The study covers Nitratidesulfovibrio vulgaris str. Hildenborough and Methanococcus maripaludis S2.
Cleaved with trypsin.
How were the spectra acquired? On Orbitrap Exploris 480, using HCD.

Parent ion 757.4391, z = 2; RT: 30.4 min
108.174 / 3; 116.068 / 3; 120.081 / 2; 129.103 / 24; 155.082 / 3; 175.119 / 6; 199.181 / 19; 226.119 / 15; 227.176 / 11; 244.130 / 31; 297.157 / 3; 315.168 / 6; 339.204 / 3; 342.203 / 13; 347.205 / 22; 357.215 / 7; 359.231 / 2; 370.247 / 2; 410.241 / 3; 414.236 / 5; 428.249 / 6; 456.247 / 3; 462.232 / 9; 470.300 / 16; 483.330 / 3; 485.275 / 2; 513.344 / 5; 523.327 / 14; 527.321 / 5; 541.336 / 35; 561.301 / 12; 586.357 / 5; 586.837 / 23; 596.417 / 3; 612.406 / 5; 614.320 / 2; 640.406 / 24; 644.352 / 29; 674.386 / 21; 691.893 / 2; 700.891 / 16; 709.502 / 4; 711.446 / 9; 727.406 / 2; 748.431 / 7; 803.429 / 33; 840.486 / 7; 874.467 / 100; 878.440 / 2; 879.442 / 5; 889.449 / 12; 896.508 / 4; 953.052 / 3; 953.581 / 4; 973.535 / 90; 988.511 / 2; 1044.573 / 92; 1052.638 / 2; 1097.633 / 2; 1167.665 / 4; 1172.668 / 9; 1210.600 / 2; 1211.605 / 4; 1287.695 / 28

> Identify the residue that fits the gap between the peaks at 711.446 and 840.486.
The gap equals 129.040 and corresponds to glutamate (E), which has a residue mass of 129.043.

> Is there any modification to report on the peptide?
No.

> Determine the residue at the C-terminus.
Arginine, R.

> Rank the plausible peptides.
ILDKAVAEIVDTAR, 0.99

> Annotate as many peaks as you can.
y8 = 874.47 | y10 = 1044.57 | y9 = 973.54 | b5 = 541.34 | y7 = 803.43 | int(DK) = 244.13 | y12^2 = 644.35 | y12 = 1287.70 | b6 = 640.41 | y11^2 = 586.84 | y3 = 347.21 | y6 = 674.39 | a2 = 199.18 | y13^2 = 700.89 | b4 = 470.30 | b5-18 = 523.33 | b3 = 342.20 | y5 = 561.30 | b2 = 227.18 | y11 = 1172.67 | y4 = 462.23 | b7 = 711.45 | parent-18^2 = 748.43 | int(LDK) = 357.22 | b8 = 840.49 | y1 = 175.12 | int(LDKA) = 428.25 | int(DKA) = 315.17 | int(DKAV) = 414.24 | a5 = 513.34 | a6 = 612.41 | b11 = 1167.67 | y13-18^2 = 691.89 | b10 = 1052.64
Further peaks fit a co-eluting peptide: KAAVILISDGEANVGMDPVTAAK/3 at m/z 757.41, with b4 = 370.25 | b5 = 483.33 | y6 = 586.36 | b6 = 596.42 | b7 = 709.50 | y9 = 889.45 | y10 = 988.51